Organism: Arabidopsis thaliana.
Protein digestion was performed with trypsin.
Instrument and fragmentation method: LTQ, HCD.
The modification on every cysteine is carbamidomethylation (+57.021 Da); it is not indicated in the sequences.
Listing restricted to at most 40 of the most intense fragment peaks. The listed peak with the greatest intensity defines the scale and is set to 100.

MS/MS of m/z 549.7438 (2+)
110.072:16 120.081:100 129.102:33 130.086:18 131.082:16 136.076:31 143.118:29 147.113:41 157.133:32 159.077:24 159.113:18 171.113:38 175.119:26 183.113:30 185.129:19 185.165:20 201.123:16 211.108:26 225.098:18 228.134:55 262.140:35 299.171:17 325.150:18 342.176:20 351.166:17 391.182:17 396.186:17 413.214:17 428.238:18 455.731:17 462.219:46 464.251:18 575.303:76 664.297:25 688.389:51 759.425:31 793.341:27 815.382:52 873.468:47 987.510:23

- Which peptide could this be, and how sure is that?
  TGFECDELK, probability 0.99

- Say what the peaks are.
  120.081: F immonium, 129.102: y1-18, 130.086: y1-17, 131.082: a2, 147.113: y1, 159.077: b2, 664.297: y5, 793.341: y6

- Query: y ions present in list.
  y1, y5 and y6.